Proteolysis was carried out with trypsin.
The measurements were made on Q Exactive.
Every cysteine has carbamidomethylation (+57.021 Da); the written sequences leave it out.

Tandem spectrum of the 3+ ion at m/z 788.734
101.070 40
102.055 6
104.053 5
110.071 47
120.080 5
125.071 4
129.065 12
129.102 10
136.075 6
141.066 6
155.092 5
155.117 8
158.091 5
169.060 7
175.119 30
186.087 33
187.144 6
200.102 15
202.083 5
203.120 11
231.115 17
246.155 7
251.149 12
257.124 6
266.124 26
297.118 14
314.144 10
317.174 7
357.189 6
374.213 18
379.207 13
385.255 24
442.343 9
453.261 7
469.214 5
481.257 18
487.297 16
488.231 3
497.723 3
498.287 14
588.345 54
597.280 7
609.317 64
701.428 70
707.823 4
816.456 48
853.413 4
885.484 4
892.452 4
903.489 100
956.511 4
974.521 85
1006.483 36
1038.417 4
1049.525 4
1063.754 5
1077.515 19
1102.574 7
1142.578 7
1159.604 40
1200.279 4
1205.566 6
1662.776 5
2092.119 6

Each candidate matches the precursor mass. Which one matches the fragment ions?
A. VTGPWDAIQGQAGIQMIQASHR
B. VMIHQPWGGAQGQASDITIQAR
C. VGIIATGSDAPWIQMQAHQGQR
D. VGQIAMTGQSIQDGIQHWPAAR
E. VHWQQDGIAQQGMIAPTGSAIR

B fits best. b and y ions matched in the spectrum: 1 for A, 18 for B, 2 for C, 2 for D and 1 for E.

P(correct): 99%
Peaks accounted for:
101.070  Imm-Q
104.053  Imm-M
110.071  Imm-H
129.065  internal-GA
158.091  y1-NH3
175.119  y1
186.087  internal-QG
200.102  internal-AQ
203.120  a2
231.115  b2
246.155  y2
251.149  internal-IH
257.124  internal-GAQ
266.124  internal-HQ
314.144  internal-QGQ
357.189  y3-NH3
374.213  y3
379.207  internal-IHQ
453.261  a4
481.257  b4
487.297  y4
588.345  y5
597.280  internal-PWGGAQ
609.317  b5
701.428  y6
816.456  y7
885.484  y8-H2O
892.452  b7
903.489  y8
956.511  y9-H2O
974.521  y9
1006.483  b9
1049.525  a10
1077.515  b10
1102.574  y10
1142.578  y11-NH3
1159.604  y11
1205.566  b11